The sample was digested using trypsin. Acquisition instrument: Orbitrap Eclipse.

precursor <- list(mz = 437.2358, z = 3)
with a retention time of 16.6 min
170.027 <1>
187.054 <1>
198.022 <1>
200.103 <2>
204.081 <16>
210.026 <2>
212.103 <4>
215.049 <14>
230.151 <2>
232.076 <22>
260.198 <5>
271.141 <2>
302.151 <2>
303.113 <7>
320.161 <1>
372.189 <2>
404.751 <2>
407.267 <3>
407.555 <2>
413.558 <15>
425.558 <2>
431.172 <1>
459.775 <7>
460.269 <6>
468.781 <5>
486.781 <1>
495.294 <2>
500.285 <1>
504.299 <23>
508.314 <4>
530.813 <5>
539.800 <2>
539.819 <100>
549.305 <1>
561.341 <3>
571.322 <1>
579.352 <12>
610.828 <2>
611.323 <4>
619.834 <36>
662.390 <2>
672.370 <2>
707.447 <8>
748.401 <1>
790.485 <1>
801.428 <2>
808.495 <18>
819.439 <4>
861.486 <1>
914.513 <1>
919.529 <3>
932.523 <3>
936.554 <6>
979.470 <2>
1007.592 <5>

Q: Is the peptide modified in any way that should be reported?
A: Yes (carbamidomethylation on C2).

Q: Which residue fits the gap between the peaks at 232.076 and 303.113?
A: Gap of 71.037 observed, consistent with residue mass 71.037 for alanine (A).

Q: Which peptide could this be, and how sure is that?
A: AC(+57.02)AAQTKATFLK
Certainty: 99%

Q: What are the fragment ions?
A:
- 260.20: y2
- 407.27: y3
- 508.31: y4
- 579.35: y5
- 707.45: y6
- 808.50: y7
- 404.75: y7^2
- 936.55: y8
- 468.78: y8^2
- 1007.59: y9
- 504.30: y9^2
- 539.82: y10^2
- 619.83: y11^2
- 413.56: y11^3
- 232.08: b2
- 303.11: b3
- 561.34: y5-H2O
- 790.49: y7-H2O
- 919.53: y8-NH3
- 459.78: y8-H2O^2
- 460.27: y8-NH3^2
- 495.29: y9-H2O^2
- 530.81: y10-H2O^2
- 610.83: y11-H2O^2
- 611.32: y11-NH3^2
- 204.08: a2
- 200.10: int(AQ)
- 230.15: int(TK)
- 271.14: int(AAQ)
- 302.15: int(ATF-H2O)
- 320.16: int(ATF)
- 372.19: int(AAQT)
- 431.17: int(C(+57.02)AAQ)